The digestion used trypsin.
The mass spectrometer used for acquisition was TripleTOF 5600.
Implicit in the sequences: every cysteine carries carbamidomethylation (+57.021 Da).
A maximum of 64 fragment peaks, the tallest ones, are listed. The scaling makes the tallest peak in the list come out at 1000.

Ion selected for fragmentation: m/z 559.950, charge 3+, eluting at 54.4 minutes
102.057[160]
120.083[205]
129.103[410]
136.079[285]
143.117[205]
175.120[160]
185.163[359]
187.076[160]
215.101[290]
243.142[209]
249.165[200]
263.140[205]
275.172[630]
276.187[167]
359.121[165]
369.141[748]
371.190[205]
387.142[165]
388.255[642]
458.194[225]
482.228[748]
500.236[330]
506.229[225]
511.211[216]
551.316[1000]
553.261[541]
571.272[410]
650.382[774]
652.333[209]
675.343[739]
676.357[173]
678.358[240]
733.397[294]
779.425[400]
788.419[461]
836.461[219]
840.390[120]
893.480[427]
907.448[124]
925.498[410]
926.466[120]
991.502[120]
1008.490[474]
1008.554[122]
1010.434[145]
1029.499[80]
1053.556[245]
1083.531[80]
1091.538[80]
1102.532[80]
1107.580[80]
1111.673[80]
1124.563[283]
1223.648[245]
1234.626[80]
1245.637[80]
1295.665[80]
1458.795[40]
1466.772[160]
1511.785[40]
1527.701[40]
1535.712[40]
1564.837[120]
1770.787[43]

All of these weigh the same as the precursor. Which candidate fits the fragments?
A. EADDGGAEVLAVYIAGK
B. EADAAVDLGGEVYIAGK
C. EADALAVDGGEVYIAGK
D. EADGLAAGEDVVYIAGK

Answer: C, EADALAVDGGEVYIAGK.

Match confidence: 0.99
Marked peaks: 102.06 (a1) | 129.10 (y1-H2O) | 136.08 (imm(Y)) | 215.10 (int VD) | 263.14 (int VY) | 275.17 (y3) | 359.12 (int DGGE) | 369.14 (b4-H2O) | 371.19 (int ADAL) | 388.26 (y4) | 482.23 (b5-H2O) | 500.24 (b5) | 551.32 (y5) | 553.26 (b6-H2O) | 571.27 (b6) | 650.38 (y6) | 652.33 (b7-H2O) | 779.43 (y7) | 836.46 (y8) | 893.48 (y9) | 1008.49 (y10) | 1010.43 (b11-H2O) | 1107.58 (y11)